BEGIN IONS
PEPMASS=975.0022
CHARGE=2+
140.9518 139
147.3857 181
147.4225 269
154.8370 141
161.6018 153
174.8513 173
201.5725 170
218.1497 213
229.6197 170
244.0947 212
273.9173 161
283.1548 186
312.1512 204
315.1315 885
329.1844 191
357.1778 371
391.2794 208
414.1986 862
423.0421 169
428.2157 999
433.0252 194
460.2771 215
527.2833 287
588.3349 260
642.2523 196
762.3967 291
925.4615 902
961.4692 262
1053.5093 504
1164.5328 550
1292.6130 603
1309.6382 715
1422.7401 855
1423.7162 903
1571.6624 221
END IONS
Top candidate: IDQAVLQQQYSSQLEAK, probability 99%
Molecular formula: C84H137N23O30; Calculated monoisotopic mass: 1947.9902 Da; Matched intensity: 58%; Cleavages seen: 10 of 16; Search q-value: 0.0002; Source protein: Golgin subfamily A member 1 isoform X1 (LOC113501236, A0A7E5WBM3); Position in protein: 74-90; Taxon: Trichoplusia ni; Neutral mass: 1947.990 Da; Order not shown by the fragments: I1-Q3, L14-E15, A16-K17
Assigned peaks: 218.1497 (y2), 460.2771 (y4), 588.3349 (y5), 762.3967 (y7), 925.4615 (y8), 1053.5093 (y9), 1309.6382 (y11), 357.1778 (b3), 428.2157 (b4), 527.2833 (b5), 1292.6130 (y11-NH3), 329.1844 (a3), 244.0947 (internal-DQ), 315.1315 (internal-DQA), 414.1986 (internal-DQAV)

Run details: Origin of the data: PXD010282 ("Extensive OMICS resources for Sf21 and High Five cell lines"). The study's record names Spodoptera frugiperda and Trichoplusia ni. Conditions of this sample: strain: High Five; material: cells; extract: tryptic peptides, high pH reversed-phase prefractionated; method: MaxQuant Andromeda peak list, HCD FTMS. The proteins were cleaved with trypsin. Processing: isotope clusters collapsed and converted to charge 1; other peaks left as measured.